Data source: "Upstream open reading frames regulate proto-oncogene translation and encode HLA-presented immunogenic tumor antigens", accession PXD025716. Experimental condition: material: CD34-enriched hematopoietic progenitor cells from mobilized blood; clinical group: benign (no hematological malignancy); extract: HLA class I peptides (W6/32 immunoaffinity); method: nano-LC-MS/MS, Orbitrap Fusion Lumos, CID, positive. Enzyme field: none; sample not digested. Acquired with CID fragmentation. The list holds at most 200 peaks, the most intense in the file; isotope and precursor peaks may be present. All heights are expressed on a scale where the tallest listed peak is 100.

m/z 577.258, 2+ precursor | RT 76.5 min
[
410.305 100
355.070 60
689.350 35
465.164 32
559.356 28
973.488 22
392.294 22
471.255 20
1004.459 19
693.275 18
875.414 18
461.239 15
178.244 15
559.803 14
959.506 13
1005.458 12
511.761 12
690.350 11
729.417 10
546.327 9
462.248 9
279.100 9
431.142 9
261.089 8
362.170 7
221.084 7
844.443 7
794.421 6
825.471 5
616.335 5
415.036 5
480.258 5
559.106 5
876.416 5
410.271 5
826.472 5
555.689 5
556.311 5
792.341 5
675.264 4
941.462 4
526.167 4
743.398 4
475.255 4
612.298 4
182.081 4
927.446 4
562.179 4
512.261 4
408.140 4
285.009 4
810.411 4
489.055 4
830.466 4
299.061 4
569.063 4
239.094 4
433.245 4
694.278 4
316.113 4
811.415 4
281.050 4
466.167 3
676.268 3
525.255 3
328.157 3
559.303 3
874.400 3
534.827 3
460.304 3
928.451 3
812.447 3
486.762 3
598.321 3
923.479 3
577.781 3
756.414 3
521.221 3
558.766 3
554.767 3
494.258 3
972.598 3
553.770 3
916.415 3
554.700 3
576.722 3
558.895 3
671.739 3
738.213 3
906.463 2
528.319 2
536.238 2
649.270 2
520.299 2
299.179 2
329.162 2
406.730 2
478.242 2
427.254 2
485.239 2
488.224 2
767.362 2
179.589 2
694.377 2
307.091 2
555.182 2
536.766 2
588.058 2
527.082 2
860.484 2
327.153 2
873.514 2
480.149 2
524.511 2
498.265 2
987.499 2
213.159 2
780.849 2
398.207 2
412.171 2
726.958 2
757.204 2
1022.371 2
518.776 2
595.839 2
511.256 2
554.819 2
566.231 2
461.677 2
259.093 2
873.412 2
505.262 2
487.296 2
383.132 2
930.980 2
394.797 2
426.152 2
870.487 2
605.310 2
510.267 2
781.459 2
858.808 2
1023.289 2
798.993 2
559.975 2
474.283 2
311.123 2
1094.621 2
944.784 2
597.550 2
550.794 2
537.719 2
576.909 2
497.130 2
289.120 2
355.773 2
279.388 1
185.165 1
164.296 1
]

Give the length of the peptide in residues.
10 residues in total.

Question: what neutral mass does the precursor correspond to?
1152.501 Da, calculated as (m/z − 1.00728) × 2.

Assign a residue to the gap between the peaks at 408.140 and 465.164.
The gap amounts to 57.024; the matching residue is glycine (G) at residue mass 57.021.

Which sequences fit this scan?
VFDVLDGEEM
Match probability: 0.99

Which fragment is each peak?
[(261.09, "y(2)-H2O"), (279.10, "y(2)"), (316.11, "GEE internal"), (362.17, "b(3)"), (408.14, "y(3)"), (431.14, "DGEE internal"), (433.25, "a(4)"), (461.24, "b(4)"), (465.16, "y(4)"), (466.17, "y(4) isotope"), (475.26, "FDVL internal"), (556.31, "b(5)-H2O"), (562.18, "y(5)-H2O"), (675.26, "y(6)-H2O"), (676.27, "y(6)-H2O isotope"), (689.35, "b(6)"), (690.35, "b(6) isotope"), (693.28, "y(6)"), (694.28, "y(6) isotope"), (792.34, "y(7)"), (875.41, "b(8)"), (876.42, "b(8) isotope"), (1004.46, "b(9)"), (1005.46, "b(9) isotope")]

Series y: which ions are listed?
y2, y3, y4, y6 and y7.

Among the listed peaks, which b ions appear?
b3, b4, b6, b8 and b9.

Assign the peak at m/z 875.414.
m/z 875.414: b(8), the first 8 residues (VFDVLDGE), charge 1+.